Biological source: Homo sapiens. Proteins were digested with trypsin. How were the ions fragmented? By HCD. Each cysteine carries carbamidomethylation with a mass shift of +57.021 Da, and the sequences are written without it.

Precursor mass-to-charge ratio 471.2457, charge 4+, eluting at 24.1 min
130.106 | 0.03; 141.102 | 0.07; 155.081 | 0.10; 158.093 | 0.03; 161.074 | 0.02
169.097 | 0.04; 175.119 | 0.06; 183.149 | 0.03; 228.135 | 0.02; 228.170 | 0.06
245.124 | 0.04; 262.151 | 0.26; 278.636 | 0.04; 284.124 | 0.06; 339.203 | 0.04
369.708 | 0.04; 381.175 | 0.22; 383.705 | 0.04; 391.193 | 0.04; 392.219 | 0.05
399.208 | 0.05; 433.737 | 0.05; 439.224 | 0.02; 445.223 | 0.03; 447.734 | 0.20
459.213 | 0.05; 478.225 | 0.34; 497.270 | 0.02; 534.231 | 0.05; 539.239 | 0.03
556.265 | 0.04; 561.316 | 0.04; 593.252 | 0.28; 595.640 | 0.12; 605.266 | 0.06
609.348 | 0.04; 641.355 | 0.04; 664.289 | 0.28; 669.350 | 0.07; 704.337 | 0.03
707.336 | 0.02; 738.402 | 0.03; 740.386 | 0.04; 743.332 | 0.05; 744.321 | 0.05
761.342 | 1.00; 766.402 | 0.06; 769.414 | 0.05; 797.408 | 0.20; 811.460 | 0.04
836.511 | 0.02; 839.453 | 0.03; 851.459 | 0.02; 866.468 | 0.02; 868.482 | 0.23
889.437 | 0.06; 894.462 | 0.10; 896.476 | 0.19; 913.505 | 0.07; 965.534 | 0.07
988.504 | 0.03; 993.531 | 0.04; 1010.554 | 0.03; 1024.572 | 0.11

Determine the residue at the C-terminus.
Arginine (R).

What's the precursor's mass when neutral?
A neutral mass of 1880.954 Da follows from (m/z − 1.00728) × 4.

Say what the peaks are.
y1 at 175.119, y2 at 262.151, y3 at 391.193, y4 at 478.225, y5 at 593.252, y6 at 664.289, y7 at 761.342, y7^2 at 381.175, y8 at 889.437, y8^2 at 445.223, y9 at 988.504, y16^3 at 595.640, b2 at 155.081, b5 at 556.265, b5^2 at 278.636, b7 at 766.402, b7^2 at 383.705, b8 at 894.462, b8^2 at 447.734, b9 at 993.531, b9^2 at 497.270, b10^2 at 561.316, y1-NH3 at 158.093, y2-NH3 at 245.124, y7-H2O at 743.332, y7-NH3 at 744.321, b5-NH3 at 539.239, b8-NH3^2 at 439.224, a8 at 866.468, a9 at 965.534, int PA-CO at 141.102, int PA at 169.097, int QV at 228.135, int VK at 228.170, int PAD at 284.124, int PIQ at 339.203, int GMNR at 459.213

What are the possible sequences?
PGMNRPIQVKPADSESR
Confidence in the match: confident, 99%

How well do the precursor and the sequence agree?
That is an error of +0.5 ppm, since the calculated m/z is 471.2454.

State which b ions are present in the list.
b2, b5, b7, b8, b9 and b10.